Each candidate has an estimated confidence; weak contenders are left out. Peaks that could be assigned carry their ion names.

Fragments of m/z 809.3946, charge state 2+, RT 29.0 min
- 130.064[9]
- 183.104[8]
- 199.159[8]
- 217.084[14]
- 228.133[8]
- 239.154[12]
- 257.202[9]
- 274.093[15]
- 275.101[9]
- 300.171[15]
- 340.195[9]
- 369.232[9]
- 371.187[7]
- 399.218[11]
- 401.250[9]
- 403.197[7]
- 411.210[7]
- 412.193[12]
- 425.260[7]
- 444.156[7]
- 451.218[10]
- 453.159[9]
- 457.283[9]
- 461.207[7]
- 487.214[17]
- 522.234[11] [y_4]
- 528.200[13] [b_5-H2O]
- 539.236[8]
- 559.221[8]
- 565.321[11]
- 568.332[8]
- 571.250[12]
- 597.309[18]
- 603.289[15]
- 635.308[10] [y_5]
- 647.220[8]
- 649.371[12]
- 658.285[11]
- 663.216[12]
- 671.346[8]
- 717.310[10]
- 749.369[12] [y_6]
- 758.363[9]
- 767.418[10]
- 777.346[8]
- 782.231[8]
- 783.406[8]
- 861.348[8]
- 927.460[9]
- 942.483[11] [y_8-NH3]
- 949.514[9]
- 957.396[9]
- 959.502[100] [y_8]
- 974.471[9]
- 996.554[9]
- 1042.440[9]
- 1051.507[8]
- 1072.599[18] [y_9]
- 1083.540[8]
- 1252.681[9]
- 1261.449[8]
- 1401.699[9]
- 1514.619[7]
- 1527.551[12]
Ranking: {"VDSEDLPLNISREM": "90%"}
Mods: none
Formula: C67H112N18O26S
Error: +1.9 ppm
Explained intensity: 24%
Measured neutral mass: 1616.775 Da
Residues the ladder does not order: V1-D5, P7-L8, S11-M14

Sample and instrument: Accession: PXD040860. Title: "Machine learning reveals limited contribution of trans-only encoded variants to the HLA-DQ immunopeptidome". The sample material stems from Homo sapiens. Sample conditions: run type: fraction series; strain: IHW09031; material: HLA-homozygous B lymphoblastoid cells; medium: RPMI with 15% fetal bovine serum and sodium pyruvate; extract: HLA-DQ-bound peptides (SPVL3 antibody affinity eluate); fraction: RP-HPLC fraction 22. Keep in mind that nobody digested this sample with a protease before measuring it. Note that the instrument was TripleTOF 5600.